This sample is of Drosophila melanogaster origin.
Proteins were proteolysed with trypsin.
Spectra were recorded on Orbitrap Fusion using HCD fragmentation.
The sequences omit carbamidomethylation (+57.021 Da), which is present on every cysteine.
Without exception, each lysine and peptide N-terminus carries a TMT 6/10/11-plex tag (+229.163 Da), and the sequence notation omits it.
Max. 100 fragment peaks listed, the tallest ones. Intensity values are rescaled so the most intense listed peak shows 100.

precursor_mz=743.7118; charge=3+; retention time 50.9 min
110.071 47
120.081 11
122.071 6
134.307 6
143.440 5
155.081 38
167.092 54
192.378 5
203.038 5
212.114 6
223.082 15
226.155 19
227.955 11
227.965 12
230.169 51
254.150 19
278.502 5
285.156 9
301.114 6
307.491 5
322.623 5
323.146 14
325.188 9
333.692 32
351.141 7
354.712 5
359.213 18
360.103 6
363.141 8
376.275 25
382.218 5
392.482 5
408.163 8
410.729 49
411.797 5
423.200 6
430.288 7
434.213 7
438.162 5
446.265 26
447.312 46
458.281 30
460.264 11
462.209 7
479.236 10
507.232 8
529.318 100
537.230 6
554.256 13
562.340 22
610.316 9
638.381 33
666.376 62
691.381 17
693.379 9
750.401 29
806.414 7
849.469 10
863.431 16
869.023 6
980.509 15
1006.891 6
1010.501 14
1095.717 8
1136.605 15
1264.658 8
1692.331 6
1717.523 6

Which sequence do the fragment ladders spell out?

Precursor at m/z 743.7118 and 3+, hence neutral mass 2228.114 Da.

The y ions, taken from the C-terminus, build up from water plus a proton (19.018):
y1 376.275: +357.257 = K(+229.16)
y2 447.312: +71.037 = A
y3 562.340: +115.028 = D
y4 691.381: +129.041 = E
y5 806.414: +115.033 = D
y6 863.431: +57.017 = G
y7 1010.501: +147.070 = F
The gap from the last y ion to the whole peptide (MH+) is 1218.62, which corresponds to an unread stretch

b series, read from the N-terminus, starting from a proton (1.007):
b1 359.213: +358.206 = E with the terminal +229.16
b2 458.281: +99.068 = V
b3 529.318: +71.037 = A
b4 666.376: +137.058 = H

Given the precursor mass, the b ion at 666.376 and the y ion at 1010.501 break bonds that are 553.25 apart: an unread stretch

From these steps alone: EVAH[553.25]FGDEDAK.

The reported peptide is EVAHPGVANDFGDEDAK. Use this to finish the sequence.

PGVAND weighs 553.250, for the gap of 553.25.
Total: 2228.112 Da calculated, 2228.114 Da from the precursor.

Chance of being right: 99%
Fragment annotation: 110.071 imm(H); 120.081 imm(F); 155.081 internal PG; 230.169 whole tag; 254.150 internal PGV; 285.156 internal VAN; 301.114 internal AND; 325.188 internal PGVA; 333.692 b4^2; 359.213 b1; 360.103 internal DED; 376.275 y1; 382.218 b5^2; 410.729 b6^2; 430.288 a2; 447.312 y2; 458.281 b2; 460.264 b7^2; 529.318 b3; 554.256 y8-18^2; 562.340 y3; 610.316 b10^2; 638.381 a4; 666.376 b4; 691.381 y4; 806.414 y5; 863.431 y6; 1010.501 y7